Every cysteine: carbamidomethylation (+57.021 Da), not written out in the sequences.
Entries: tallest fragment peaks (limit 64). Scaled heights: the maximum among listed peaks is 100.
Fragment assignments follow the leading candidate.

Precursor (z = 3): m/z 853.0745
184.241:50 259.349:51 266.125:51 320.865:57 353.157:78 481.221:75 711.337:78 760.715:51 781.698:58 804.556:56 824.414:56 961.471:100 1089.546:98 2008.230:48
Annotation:
- y8, 961.471
- y10, 1089.546
- b3, 353.157
- y6, 711.337
- b4, 481.221
- y7, 824.414
- int QH, 266.125
Proposed sequence: SQHQLELEIENM(ox)GAHLNAYTSR [90%]
Elemental formula: C107H169N33O38S
Monoisotopic mass: 2556.2027 Da
Intensity explained: 59%
Backbone bonds with an ion: 6 of 21
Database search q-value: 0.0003
Protein: mitochondrial processing peptidase (ASPBRDRAFT_52481, A0A1L9URW4)
Measured neutral mass: 2556.202 Da
Order taken from the database: S1-H3, L5-M12, G13-A14, N17-R22

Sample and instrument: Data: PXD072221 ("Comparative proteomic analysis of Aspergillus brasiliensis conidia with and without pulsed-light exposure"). Species: Aspergillus brasiliensis CBS 101740. Sample conditions: strain: CBS 101740; material: conidia; treatment: pulsed light; dose: 1.24 J/cm2. The enzyme used for digestion was trypsin. The instrument in this experiment was Q Exactive HF.